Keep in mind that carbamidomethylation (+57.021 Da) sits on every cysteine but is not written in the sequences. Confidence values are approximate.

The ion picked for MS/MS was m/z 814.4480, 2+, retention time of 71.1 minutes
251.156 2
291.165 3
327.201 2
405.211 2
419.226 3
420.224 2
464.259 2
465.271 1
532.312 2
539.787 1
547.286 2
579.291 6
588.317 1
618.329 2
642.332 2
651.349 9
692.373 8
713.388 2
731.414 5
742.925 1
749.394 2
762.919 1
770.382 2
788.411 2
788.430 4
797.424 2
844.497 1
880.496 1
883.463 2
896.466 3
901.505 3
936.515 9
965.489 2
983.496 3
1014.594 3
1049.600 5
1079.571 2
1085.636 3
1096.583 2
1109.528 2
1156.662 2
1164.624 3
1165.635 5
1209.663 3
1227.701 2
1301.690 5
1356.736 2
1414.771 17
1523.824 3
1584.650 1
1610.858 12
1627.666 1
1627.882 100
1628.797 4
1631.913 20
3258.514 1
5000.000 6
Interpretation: NVLHDLGFSLIQSGK
Match confidence: 99%
Lower-ranked matches: none close
Monoisotopic mass: 1626.8730 Da
Error: +5.2 ppm
Share of listed intensity explained: 64%
Bonds covered: 11 of 14
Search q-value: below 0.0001
Neutral mass: 1626.881 Da
Order taken from the database: N1-V2, S13-K15
Matched peaks: 291.17 is y3, 327.20 is b3, 405.21 is int. LGFS, 419.23 is y4, 464.26 is b4, 532.31 is y5, 539.79 is b10-H2O 2+, 579.29 is b5, 651.35 is y12 2+, 692.37 is b6, 749.39 is b7, 896.47 is b8, 936.52 is y9, 965.49 is b9-H2O, 983.50 is b9, 1049.60 is y10, 1096.58 is b10, 1164.62 is y11, 1209.66 is b11, 1301.69 is y12, 1414.77 is y13, 1627.88 is p

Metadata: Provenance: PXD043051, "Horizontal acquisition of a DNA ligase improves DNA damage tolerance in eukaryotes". Taxonomy: Adineta vaga. Recorded for this sample: material: whole animal soluble protein extract. Protease: trypsin. Mass spectrometer used: timsTOF Pro.